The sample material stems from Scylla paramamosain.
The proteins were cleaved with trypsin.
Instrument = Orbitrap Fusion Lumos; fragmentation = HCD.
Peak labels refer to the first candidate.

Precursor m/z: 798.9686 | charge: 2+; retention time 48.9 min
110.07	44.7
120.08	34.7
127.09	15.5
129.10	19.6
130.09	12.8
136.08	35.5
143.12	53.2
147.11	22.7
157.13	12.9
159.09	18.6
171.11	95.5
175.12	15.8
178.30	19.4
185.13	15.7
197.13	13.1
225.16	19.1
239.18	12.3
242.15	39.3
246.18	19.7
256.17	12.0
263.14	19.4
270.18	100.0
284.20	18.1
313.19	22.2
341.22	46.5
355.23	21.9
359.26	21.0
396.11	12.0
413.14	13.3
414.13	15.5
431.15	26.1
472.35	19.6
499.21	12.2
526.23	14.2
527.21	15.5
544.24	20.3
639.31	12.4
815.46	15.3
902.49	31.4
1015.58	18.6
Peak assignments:
mz,ion
147.11,y1 +K
246.18,y2 +V
359.26,y3 +L
472.35,y4 +I
815.46,y8
902.49,y9 +S
1015.58,y10 +L
171.11,b2 +AV
270.18,b3 +V
341.22,b4 +A
129.10,y1-H2O
130.09,y1-NH3
143.12,a2
157.13,int AL-CO
185.13,int AL
242.15,int LQ
284.20,int VAL
313.19,int ALQ
355.23,int LQL
Shortlist:
  AVVALQLSGNGDILVK (confidence 0.99)
Calculated monoisotopic mass: 1595.9247 Da
Intensity explained: 60%
Backbone bonds with an ion: 10 of 15
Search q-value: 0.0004
Order taken from the database: A1-V2, L5-Q6, G9-D12